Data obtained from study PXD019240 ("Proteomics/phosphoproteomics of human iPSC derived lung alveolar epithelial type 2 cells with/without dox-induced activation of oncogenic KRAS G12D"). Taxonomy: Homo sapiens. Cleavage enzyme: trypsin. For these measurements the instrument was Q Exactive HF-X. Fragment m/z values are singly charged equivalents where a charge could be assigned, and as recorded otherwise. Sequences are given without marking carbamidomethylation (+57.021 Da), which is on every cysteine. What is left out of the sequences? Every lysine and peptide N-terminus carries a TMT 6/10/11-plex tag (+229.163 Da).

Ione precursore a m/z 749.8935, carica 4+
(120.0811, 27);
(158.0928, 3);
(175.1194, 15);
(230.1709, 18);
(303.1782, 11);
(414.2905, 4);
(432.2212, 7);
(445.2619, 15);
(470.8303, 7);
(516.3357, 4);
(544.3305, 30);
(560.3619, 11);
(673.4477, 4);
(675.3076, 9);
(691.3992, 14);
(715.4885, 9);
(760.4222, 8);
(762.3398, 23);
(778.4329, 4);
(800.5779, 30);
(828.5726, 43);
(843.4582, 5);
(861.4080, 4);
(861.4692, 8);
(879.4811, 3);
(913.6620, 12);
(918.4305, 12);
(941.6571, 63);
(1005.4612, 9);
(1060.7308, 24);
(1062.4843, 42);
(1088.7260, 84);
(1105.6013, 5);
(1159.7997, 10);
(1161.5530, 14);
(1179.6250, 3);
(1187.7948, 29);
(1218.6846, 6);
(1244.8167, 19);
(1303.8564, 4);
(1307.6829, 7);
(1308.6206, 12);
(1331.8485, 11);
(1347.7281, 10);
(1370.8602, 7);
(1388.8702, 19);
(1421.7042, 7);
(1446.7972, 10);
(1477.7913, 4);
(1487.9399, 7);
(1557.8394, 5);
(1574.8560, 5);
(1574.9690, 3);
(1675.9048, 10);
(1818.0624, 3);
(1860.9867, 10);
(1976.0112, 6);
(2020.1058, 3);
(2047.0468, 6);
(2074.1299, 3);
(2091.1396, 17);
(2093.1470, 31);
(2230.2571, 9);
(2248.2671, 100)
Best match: SQVFSTAADGQTQVEIKVCQGER
P(correct): 99%
Modifications: only the fixed ones | Elemental formula: C121[13C]8H212N34[15N]2O43S | Bonds covered: 15 of 22 | Source protein: Stress-70 protein, mitochondrial (HSPA9, P38646) | Protein positions: 469-491 | Species: Homo sapiens | Order not fixed by the main ion series: S1-Q2, G10-Q11, K17-E22
Peaks accounted for:
Imm-F: 120.08
y1-NH3: 158.09
y1: 175.12
cleaved tag: 230.17
b2: 445.26
a3: 516.34
b3: 544.33
b4: 691.40
b5-H2O: 760.42
b5: 778.43
b6-H2O: 861.47
b6: 879.48
y7: 1105.60
y8: 1218.68
y9: 1347.73
y10: 1446.80
y11-NH3: 1557.84
y11: 1574.86
y12: 1675.90
y14: 1860.99
y15: 1976.01
y16: 2047.05